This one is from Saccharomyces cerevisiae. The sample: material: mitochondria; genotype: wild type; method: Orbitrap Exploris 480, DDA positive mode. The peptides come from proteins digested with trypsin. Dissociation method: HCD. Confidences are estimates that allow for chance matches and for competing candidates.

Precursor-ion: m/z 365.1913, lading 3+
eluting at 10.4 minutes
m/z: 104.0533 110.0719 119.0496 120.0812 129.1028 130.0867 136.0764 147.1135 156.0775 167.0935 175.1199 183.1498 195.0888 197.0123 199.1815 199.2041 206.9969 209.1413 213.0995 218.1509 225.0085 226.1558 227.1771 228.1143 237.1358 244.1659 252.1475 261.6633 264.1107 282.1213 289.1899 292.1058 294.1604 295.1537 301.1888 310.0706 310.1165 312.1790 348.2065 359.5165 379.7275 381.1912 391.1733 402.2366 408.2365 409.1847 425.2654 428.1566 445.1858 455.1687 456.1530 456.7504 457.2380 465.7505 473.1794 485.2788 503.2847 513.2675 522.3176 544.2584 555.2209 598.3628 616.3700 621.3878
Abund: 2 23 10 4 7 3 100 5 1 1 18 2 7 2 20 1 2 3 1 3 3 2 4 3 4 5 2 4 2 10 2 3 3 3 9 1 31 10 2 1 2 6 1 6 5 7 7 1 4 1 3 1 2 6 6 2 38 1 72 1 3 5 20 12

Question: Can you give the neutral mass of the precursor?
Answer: Applying (m/z − 1.00728) × 3 yields 1092.552 Da.

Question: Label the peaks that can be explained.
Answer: 175.1199 [y1+ +R] | 312.1790 [y2+ +H] | 425.2654 [y3+ +L] | 522.3176 [y4+ +P] | 261.6633 [y4++] | 621.3878 [y5+ +V] | 379.7275 [y6++ +H] | 408.2365 [y7++ +G] | 465.7505 [y8++ +N[Deamidated]] | 473.1794 [b4+] | 295.1537 [y2-NH3+] | 457.2380 [y8-NH3++] | 455.1687 [b4-H2O+] | 456.1530 [b4-NH3+] | 555.2209 [b5-NH3+] | 445.1858 [a4+] | 359.5165 [precursor-NH3+++] | 167.0935 [int(GH-CO)] | 195.0888 [int(GH)] | 209.1413 [int(HV-CO)] | 237.1358 [int(HV)] | 294.1604 [int(GHV)] | 310.1165 [int(N[Deamidated]GH)] | 348.2065 [int(PLH)] | 409.1847 [int(N[Deamidated]GHV)] | 110.0719 [immonium H] | 136.0764 [immonium Y]

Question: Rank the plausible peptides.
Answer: YN[Deamidated]GHVPLHR (prob. 99%)

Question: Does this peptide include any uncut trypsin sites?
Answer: No missed cleavages.

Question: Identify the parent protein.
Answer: Ubiquinone biosynthesis protein COQ4, mitochondrial (COQ4, O13525), residues 84 to 92.